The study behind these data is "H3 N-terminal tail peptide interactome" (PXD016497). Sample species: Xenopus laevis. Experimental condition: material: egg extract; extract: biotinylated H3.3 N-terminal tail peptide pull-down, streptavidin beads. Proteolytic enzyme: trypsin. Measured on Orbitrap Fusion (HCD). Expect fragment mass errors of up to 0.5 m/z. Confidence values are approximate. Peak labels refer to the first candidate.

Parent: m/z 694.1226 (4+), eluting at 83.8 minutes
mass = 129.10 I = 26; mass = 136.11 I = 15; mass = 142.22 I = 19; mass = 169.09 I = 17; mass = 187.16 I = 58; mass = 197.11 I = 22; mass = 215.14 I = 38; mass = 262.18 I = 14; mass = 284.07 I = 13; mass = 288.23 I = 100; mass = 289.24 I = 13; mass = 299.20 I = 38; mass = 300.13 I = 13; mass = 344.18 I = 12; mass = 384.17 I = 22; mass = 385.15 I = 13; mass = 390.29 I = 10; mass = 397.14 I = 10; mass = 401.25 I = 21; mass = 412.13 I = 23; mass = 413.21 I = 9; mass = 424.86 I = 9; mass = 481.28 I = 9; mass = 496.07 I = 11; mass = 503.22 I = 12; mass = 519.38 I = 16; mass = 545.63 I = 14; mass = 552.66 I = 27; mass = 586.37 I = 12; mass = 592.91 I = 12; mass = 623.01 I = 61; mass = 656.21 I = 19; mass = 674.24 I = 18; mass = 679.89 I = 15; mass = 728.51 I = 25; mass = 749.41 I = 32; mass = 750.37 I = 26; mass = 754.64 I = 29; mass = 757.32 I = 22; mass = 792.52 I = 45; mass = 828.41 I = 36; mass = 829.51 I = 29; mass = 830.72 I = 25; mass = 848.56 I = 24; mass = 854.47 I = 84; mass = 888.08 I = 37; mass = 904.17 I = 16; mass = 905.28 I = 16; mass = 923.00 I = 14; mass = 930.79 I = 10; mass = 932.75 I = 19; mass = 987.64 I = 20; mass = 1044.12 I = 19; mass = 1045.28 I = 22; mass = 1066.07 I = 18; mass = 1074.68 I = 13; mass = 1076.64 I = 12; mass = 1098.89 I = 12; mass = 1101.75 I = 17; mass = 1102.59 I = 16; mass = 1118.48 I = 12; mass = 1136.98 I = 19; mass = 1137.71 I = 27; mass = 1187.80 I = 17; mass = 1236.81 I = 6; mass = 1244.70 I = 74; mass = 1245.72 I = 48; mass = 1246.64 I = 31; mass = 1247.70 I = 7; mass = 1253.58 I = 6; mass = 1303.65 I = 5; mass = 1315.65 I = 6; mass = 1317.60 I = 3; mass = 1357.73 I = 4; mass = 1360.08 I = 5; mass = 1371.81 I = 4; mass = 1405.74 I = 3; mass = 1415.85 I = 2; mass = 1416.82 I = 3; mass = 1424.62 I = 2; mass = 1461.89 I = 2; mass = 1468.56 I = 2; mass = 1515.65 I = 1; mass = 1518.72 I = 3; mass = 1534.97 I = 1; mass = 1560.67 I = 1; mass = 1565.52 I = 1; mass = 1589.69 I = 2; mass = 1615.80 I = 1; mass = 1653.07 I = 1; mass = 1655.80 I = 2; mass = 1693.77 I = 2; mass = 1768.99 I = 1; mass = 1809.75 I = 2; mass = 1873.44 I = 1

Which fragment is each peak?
{"1244.70": "y11", "623.01": "y11 2+", "187.16": "a2", "1245.72": "y11 isotope", "215.14": "b2", "828.41": "y15 2+", "749.41": "y6", "552.66": "y15 3+", "129.10": "y1-H2O", "848.56": "y7", "197.11": "b2-H2O", "679.89": "y12 2+", "262.18": "y2", "344.18": "b3-H2O", "1076.64": "y9", "1118.48": "b10", "503.22": "y4", "586.37": "y16 3+", "390.29": "y3", "424.86": "y7 2+", "481.28": "y8 2+", "1357.73": "y12", "1416.82": "b13"}

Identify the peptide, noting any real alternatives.
ITFPKEGDETPSNIPADIVFVLKDK
Reliability: 99%

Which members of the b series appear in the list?
b2, b10 and b13.

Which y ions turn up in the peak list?
y2, y3, y4, y6, y7, y8, y9, y11, y12, y15 and y16.

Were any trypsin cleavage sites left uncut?
Cleavage did not occur after K5 and K23; the total is 2.